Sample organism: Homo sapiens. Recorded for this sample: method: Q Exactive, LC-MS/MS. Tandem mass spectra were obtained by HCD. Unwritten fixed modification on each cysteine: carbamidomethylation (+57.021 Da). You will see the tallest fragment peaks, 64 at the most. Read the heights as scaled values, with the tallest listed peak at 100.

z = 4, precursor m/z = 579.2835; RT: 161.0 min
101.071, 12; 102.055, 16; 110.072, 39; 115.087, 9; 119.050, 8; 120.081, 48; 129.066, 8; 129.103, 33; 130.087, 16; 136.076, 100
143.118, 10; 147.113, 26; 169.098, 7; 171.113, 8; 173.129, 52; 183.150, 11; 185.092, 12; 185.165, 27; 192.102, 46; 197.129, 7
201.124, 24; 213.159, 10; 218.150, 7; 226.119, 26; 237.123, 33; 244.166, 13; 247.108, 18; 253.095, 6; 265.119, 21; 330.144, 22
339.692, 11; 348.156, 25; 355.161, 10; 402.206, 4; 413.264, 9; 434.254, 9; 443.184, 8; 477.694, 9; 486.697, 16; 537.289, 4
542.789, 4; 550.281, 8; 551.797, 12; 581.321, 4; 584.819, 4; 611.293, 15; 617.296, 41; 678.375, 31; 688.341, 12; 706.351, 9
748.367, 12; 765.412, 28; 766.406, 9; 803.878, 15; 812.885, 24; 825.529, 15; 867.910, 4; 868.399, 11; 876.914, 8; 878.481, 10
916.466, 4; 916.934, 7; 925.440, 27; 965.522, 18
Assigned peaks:
imm. Q 101.071
imm. E 102.055
imm. H 110.072
imm. F 120.081
y1-H2O 129.103
y1-NH3 130.087
imm. Y 136.076
y1 147.113
internal-TV-CO 173.129
internal-SP 185.092
internal-VP 197.129
internal-TV 201.124
internal-PQ 226.119
a2 237.123
b2-H2O 247.108
internal-DH 253.095
b2 265.119
y5 2+ 339.692
b3-H2O 348.156
internal-PQE 355.161
y3 434.254
y9-H2O 2+ 542.789
y9 2+ 551.797
y4 581.321
y15 3+ 617.296
y5 678.375
y12 2+ 748.367
y6 765.412
y13-H2O 2+ 803.878
y13 2+ 812.885
y14-H2O 2+ 867.910
y14-NH3 2+ 868.399
y14 2+ 876.914
y7 878.481
y15-NH3 2+ 916.934
y15 2+ 925.440
y8 965.522
ID: YTTVPQEFMDHSISPFMRK
Match probability: 99%
Modified residues: none | Formula: C104H156N26O30S2 | Theoretical neutral mass: 2313.0922 Da | Bond coverage: 13 of 18 | Protein: Sulfotransferase 1A1 (SULT1A1, P50225) | Location: 240-258 | Taxon: Homo sapiens | Measured neutral mass: 2313.105 Da | Residues the ladder does not order: Y1-T2, T3-V4, F8-D10, M17-R18